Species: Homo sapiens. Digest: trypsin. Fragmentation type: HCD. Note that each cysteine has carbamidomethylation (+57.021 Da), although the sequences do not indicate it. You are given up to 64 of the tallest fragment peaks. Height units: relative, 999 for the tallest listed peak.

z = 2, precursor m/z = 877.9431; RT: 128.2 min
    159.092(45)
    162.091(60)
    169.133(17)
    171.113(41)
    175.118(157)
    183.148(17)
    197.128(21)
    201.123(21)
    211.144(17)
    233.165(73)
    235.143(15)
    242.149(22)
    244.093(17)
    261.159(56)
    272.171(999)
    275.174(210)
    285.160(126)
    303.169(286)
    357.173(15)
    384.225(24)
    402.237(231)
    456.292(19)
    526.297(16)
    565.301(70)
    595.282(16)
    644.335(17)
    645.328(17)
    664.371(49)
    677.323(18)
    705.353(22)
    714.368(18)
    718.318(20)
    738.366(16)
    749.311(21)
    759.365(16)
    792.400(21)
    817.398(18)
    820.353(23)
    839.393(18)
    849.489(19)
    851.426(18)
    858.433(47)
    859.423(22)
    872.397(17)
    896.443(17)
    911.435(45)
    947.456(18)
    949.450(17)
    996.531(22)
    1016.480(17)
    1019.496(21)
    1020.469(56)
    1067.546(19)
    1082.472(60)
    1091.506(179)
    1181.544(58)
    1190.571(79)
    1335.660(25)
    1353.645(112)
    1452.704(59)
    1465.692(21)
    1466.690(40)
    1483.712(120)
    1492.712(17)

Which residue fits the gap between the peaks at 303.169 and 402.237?
The match is valine (V): gap 99.068, residue mass 99.068.

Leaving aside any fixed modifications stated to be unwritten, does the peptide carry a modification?
Yes (acetylation on the N-terminus).

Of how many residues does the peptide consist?
Residues: 14.

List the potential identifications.
[Acetyl]-FLVYVANFDEKDPR
Confidence in the match: firm
Competing matches: none close

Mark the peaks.
  162.091 a1
  171.113 int VA
  175.118 y1
  272.171 y2
  275.174 a2
  285.160 b2-H2O
  303.169 b2
  384.225 b3-H2O
  402.237 b3
  565.301 b4
  644.335 y5
  664.371 b5
  677.323 y11(2+)
  759.365 y6
  1020.469 y8
  1091.506 y9
  1190.571 y10
  1353.645 y11
  1452.704 y12
  1465.692 b12-H2O
  1466.690 b12-NH3
  1483.712 b12

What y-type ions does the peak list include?
y1, y2, y5, y6, y8, y9, y10, y11 and y12.

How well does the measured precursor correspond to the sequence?
Against the calculated m/z of 877.9410, the error is +2.3 ppm.

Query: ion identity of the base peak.
The m/z 272.171 peak is y2, meaning the last 2 residues (PR), charge 1+.

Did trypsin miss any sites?
1; cleavage was missed after K11.